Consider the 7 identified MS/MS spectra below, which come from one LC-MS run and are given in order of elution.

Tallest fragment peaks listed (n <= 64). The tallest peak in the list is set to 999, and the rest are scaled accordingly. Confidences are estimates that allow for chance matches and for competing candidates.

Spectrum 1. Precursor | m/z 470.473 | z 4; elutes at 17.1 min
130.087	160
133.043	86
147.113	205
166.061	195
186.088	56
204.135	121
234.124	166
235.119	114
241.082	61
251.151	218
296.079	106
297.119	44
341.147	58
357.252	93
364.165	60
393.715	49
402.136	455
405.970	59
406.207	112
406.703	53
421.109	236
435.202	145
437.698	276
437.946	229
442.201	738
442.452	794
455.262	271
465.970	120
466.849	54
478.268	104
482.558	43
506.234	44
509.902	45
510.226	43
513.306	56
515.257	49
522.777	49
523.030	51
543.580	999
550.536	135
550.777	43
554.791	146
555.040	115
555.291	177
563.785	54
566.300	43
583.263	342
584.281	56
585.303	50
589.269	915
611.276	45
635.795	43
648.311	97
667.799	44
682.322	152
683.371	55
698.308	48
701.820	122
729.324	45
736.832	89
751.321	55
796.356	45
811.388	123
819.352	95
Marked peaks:
147.113  y1 +K
204.135  y2 +G
364.165  y3 +C[Carbamidomethyl]
435.202  y4 +A
506.234  y5 +A
635.795  y10²⁺
509.902  y12³⁺ +QE
543.580  y13³⁺ +T
589.269  y14³⁺ +H
442.201  y14⁴⁺
251.151  b2 +IH
130.087  y1-NH3
465.970  prec-H2O⁴⁺
515.257  internal TQER
133.043  immonium C(cam)
442.452  y14⁴⁺ 13C
Suggested sequence: IHTQERRYEC[Carbamidomethyl]AAC[Carbamidomethyl]GK
Confidence: 0.99
Source protein: Zinc finger protein 317 (ZNF317, Q96PQ6) | Position in protein: 467-481

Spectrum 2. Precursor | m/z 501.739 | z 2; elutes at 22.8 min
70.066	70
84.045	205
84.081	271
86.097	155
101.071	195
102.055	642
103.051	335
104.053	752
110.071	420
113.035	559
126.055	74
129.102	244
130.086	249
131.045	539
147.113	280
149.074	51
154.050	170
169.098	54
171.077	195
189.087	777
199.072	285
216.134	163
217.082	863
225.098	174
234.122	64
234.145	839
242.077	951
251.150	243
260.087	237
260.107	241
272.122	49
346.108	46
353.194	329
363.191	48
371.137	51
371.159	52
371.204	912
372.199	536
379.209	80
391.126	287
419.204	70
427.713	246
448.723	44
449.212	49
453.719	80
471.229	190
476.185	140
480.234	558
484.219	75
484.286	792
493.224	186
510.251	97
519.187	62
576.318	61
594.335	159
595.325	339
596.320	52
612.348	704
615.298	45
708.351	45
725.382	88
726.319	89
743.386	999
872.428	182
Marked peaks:
147.113  y1 +K
234.145  y2 +S
371.204  y3 +H
484.286  y4 +I
612.348  y5 +Q
743.386  y6 +M
372.199  y6²⁺
872.428  y7 +E
131.045  b1 +[Carbamyl]-S
260.087  b2 +E
391.126  b3 +M
519.187  b4 +Q
129.102  y1-H2O
130.086  y1-NH3
216.134  y2-H2O
353.194  y3-H2O
594.335  y5-H2O
595.325  y5-NH3
725.382  y6-H2O
363.191  y6-H2O²⁺
427.713  y7-H2O²⁺
242.077  b2-H2O
103.051  a1
493.224  prec-NH3²⁺
225.098  internal HS
251.150  internal IH
260.107  internal MQ
379.209  internal QIH
510.251  internal MQIH
84.045  immonium E-H2O
84.081  immonium K-NH3
86.097  immonium L/I
101.071  immonium Q
102.055  immonium E
104.053  immonium M
110.071  immonium H
Suggested sequence: [Carbamyl]-SEMQIHSK
Confidence: 0.99

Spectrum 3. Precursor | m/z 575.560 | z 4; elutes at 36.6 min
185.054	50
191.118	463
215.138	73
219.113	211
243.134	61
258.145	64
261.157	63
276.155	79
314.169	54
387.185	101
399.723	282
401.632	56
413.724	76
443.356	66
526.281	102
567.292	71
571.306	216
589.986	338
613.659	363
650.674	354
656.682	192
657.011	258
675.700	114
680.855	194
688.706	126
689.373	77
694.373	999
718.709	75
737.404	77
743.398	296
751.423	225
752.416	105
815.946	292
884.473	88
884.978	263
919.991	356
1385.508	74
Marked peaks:
751.423  y12²⁺
815.946  y13²⁺ +E
884.473  y14²⁺ +H
589.986  y14³⁺
919.991  y15²⁺ +A
613.659  y15³⁺
656.682  y16³⁺ +E
694.373  y17³⁺ +L
743.398  y18³⁺ +F
219.113  b2 +AF
191.118  a2
571.306  prec-NH3⁴⁺
215.138  internal LE-CO
243.134  internal LE
314.169  internal LEA
657.011  y16³⁺ 13C
Suggested sequence: AFLEAHELEQHRVIHERGK
Confidence: 0.90
Next best: AFRLNSHLAQHVRIHNEEK, probability 0.05
Source protein: Zinc finger protein 629 (ZNF629, Q9UEG4) | Position in protein: 522-540

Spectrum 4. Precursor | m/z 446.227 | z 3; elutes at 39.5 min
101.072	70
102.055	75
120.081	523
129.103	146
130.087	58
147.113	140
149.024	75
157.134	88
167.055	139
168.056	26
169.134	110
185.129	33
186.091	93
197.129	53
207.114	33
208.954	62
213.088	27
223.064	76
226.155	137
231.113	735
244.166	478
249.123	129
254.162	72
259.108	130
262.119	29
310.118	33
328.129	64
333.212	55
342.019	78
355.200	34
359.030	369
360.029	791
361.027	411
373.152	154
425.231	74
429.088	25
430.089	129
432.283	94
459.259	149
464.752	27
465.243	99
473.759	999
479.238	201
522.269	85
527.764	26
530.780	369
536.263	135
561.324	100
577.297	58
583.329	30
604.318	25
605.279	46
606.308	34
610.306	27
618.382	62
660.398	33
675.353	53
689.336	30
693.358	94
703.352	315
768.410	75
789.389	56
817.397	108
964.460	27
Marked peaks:
147.113  y1 +K
244.166  y2 +P
459.259  y4 +SQ
693.358  y6 +SF
425.231  y7²⁺ +R
473.759  y8²⁺ +P
530.780  y9²⁺ +N
604.318  y10²⁺ +F
129.103  y1-H2O
130.087  y1-NH3
226.155  y2-H2O
355.200  y3-NH3
675.353  y6-H2O
464.752  y8-H2O²⁺
465.243  y8-NH3²⁺
522.269  y9-NH3²⁺
259.108  b2-H2O
373.152  b3-H2O
102.055  a1
249.123  a2
254.162  internal PR
262.119  internal FN
703.352  internal PRSFSQ
101.072  immonium Q
120.081  immonium F
Suggested sequence: EFNPRSFSQPK
Confidence: 0.99
Source protein: Ataxin-2 (ATXN2, Q99700) | Position in protein: 920-930

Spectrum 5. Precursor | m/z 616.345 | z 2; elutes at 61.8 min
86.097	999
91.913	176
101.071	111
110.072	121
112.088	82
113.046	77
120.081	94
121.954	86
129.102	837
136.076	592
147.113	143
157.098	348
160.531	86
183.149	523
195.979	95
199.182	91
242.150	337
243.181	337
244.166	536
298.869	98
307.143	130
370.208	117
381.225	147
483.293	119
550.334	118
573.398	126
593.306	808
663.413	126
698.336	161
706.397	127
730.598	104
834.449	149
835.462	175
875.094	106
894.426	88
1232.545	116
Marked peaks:
147.113  y1 +K
244.166  y2 +P
381.225  y3 +H
593.306  y5 +PD
706.397  y6 +I
834.449  y7 +Q
157.098  b1 +[Carbamyl]-I
129.102  a1
242.150  internal LQ
370.208  internal LQQ
483.293  internal LQQI
86.097  immonium L/I
101.071  immonium Q
110.072  immonium H
Suggested sequence: [Carbamyl]-ILQQIPDHPK
Confidence: 0.99
Source protein: Desmocollin-1 (DSC1, Q08554) | Position in protein: 283-292

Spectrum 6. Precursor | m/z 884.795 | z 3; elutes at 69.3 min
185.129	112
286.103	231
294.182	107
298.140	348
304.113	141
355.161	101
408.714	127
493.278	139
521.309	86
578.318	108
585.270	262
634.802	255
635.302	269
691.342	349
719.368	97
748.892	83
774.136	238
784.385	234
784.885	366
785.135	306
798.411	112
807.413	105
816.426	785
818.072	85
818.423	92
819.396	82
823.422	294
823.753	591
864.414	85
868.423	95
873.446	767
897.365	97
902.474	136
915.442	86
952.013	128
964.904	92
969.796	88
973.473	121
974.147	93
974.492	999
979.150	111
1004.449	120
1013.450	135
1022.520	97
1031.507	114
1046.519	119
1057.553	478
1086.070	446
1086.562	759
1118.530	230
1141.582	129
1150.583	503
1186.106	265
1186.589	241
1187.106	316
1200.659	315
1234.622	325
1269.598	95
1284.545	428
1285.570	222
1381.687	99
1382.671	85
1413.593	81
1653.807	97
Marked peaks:
294.182  y2 +FK
493.278  y4 +AQ
719.368  y6 +PE
816.426  y7 +P
408.714  y7²⁺
873.446  y8 +G
974.492  y9 +T
1200.659  y11 +II
1057.553  y19²⁺
1086.070  y20²⁺ +G
1150.583  y21²⁺ +E
1186.106  y22²⁺ +A
1234.622  y23²⁺ +P
823.422  y23³⁺
185.129  b2 +IA
798.411  y7-H2O
1141.582  y21-H2O²⁺
298.140  internal PAE
355.161  internal PAEG
823.753  y23³⁺ 13C
Suggested sequence: IAPAEGPDVSERMVIITGPPEAQFK
Confidence: 0.99
Source protein: Insulin-like growth factor 2 mRNA-binding protein 2 (IGF2BP2, Q9Y6M1) | Position in protein: 463-487

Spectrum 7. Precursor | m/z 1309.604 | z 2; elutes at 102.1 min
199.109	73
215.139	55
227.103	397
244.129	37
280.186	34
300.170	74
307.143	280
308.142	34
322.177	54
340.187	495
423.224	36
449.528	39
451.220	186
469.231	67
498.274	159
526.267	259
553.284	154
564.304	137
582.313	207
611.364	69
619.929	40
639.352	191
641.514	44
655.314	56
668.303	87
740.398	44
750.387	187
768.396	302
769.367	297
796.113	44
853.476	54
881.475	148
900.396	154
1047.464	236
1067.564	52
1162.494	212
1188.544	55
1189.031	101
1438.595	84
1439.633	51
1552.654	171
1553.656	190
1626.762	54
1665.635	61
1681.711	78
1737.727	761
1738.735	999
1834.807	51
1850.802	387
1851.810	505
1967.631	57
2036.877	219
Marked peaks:
307.143  y2 +C[Carbamidomethyl]K
553.284  y4 +FV
668.303  y5 +D
769.367  y6 +T
900.396  y7 +M
1047.464  y8 +F
1162.494  y9 +D
1438.595  y11 +EF
1552.654  y12 +N
1737.727  y14 +GQ
1850.802  y15 +L
2036.877  y16 +W
1188.544  y19²⁺ +PEL
340.187  b3 +ELP
469.231  b4 +E
582.313  b5 +L
768.396  b6 +W
881.475  b7 +L
322.177  b3-H2O
451.220  b4-H2O
564.304  b5-H2O
750.387  b6-H2O
215.139  a2
740.398  a6
199.109  internal PE-CO
227.103  internal PE
300.170  internal LW
526.267  internal PELW
639.352  internal PELWL
1553.656  y12 13C
1738.735  y14 13C
1851.810  y15 13C
Suggested sequence: ELPELWLGQNEFDFMTDFVC[Carbamidomethyl]K
Confidence: 0.99
Source protein: Cbp/p300-interacting transactivator 2 (CITED2, Q99967) | Position in protein: 242-262

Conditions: The biological material was derived from Homo sapiens. Proteins were proteolysed with trypsin. Fragmentation | HCD.